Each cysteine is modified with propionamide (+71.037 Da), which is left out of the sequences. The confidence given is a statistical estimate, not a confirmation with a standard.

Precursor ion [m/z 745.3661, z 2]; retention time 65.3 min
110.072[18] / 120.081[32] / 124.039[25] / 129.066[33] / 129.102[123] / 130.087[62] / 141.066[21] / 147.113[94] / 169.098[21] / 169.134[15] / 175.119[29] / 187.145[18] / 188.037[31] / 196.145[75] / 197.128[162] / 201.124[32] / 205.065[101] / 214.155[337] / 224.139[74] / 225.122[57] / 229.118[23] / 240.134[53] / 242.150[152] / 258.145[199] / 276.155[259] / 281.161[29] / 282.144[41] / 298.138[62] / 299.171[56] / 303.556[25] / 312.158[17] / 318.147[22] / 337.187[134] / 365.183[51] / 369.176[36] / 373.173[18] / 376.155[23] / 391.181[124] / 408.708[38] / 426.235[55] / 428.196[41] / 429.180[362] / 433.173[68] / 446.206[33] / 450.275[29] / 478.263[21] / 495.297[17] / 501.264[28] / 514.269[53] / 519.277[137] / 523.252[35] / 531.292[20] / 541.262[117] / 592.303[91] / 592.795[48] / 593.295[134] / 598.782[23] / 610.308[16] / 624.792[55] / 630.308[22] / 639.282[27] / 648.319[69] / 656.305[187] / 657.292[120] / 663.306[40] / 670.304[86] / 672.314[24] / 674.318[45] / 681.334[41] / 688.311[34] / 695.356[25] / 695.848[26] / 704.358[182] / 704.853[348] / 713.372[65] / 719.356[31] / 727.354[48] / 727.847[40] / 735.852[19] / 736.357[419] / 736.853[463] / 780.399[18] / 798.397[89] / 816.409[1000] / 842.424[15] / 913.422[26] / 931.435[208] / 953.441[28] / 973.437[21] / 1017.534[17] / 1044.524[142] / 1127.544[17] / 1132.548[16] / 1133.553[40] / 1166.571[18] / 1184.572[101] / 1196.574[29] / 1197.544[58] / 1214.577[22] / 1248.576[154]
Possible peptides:
1. QLGM(ox)LDPAEKDEK: 0.99
Formula: C62H104N16O24S
Theoretical neutral mass: 1488.7130 Da
Mass error: +3.1 ppm
Bond coverage: 12 of 12
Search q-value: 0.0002
Measured neutral mass: 1488.718 Da
Peptide ends: one end was not made by the enzyme
Identified fragments:
816.409	y7+
736.853	prec-NH3++
736.357	prec-H2O++
429.180	b4-NH3+
214.155	a2+
276.155	y2+
931.435	y8+
258.145	y2-H2O+
656.305	b6-H2O+
1248.576	y11+
242.150	b2+
1044.524	y9+
519.277	y4+
391.181	y3+
129.102	y1-H2O+
657.292	b6-NH3+
541.262	PAEKD internal
205.065	GM(ox) internal
1184.572	y11-CH4SO+
147.113	y1+
798.397	y7-H2O+
670.304	PAEKDE internal
224.139	b2-H2O+
648.319	y5+
433.173	GM(ox)LD internal
298.138	PAE internal
130.087	y1-NH3+
1197.544	b11-NH3+
225.122	b2-NH3+
299.171	b3+
624.792	y11++
426.235	PAEK internal
592.795	y11-CH4SO++
674.318	b6+
428.196	b4-H2O+
681.334	y12++
282.144	b3-NH3+
663.306	b12-H2O++
408.708	y7++
446.206	b4+
201.124	LD-CO internal
719.356	y6+
281.161	b3-H2O+
953.441	b9-H2O+
501.264	y4-H2O+
913.422	y8-H2O+
672.314	b12++
229.118	LD internal
598.782	b11-H2O++
376.155	M(ox)LD internal
1214.577	b11+
318.147	LGM(ox) internal
630.308	y5-H2O+
169.098	PA internal
373.173	y3-H2O+

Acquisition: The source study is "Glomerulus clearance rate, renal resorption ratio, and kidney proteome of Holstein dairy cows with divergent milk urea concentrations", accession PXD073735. The sample was prepared from Bos taurus. Conditions of this sample: strain: German Holstein; material: kidney cortex and medulla; medium: total mixed ration, 15% crude protein. The proteins underwent trypsin digestion. Which instrument? Q Exactive HF.